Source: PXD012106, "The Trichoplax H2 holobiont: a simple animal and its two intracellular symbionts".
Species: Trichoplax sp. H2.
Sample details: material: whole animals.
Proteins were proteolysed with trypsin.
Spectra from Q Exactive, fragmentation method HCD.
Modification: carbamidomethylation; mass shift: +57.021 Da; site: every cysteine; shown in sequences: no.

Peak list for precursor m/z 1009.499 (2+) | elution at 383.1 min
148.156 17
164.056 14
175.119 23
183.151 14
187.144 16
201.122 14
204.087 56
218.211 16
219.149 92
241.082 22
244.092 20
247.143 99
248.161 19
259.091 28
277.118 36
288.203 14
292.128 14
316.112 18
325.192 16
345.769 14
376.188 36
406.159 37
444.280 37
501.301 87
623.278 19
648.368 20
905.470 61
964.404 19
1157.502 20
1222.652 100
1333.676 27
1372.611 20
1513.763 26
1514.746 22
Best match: VFEEYQGFIEQFGPVTK, probability 99%
Molecular formula: C96H136N20O28 | Bond coverage: 9 of 16 | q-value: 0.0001 | Protein match: Pyruvate carboxylase (TRIADDRAFT_30016, B3S6F2) | Location: 1023-1039 | Precursor neutral mass: 2016.983 Da
Explained peaks:
1222.652  y11
247.143  b2
219.149  a2
501.301  y5
905.470  y8
406.159  int. FEE
444.280  y4
376.188  b3
277.118  int. FE
259.091  int. EE
1333.676  y12-NH3
1513.763  y13
241.082  int. EE-H2O
648.368  y6
248.161  y2
292.128  int. YQ
201.122  int. VT